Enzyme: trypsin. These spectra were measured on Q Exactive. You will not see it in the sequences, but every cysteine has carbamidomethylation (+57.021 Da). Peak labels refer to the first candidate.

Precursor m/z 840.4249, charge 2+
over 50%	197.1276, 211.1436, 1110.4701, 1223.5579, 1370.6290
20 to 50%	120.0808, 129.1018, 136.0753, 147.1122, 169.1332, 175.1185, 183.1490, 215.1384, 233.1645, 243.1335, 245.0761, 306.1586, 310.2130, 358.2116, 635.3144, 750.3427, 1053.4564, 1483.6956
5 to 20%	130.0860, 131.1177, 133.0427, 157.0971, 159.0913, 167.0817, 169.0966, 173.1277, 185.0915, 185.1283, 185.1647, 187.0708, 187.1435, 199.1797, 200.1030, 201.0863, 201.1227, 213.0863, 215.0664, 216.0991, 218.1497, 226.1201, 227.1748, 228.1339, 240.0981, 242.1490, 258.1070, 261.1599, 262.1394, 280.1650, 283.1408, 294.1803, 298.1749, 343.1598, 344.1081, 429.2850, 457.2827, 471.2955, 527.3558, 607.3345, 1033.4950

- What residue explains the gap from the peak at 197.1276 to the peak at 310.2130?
  With a residue mass of 113.0841, leucine or isoleucine (L/I) matches the gap of 113.0854.

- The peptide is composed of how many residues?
  Residue count: 15.

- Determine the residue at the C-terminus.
  R, arginine.

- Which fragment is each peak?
  m/z 1110.4701: y10
m/z 1370.6290: y12
m/z 1223.5579: y11
m/z 197.1276: b2
m/z 211.1436: PI internal
m/z 183.1490: PI-CO internal
m/z 358.2116: PIF internal
m/z 120.0808: immonium F
m/z 175.1185: y1
m/z 750.3427: y6
m/z 169.1332: a2
m/z 635.3144: y5
m/z 310.2130: b3
m/z 1053.4564: y9
m/z 1483.6956: y13
m/z 306.1586: y2
m/z 233.1645: IF-CO internal
m/z 261.1599: IF internal
m/z 457.2827: b4
m/z 429.2850: a4
m/z 201.1227: VT internal
m/z 471.2955: PIFL internal
m/z 173.1277: VT-CO internal

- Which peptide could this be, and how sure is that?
  VPIFLGSTDDVTEMR
Confidence in the match: 0.90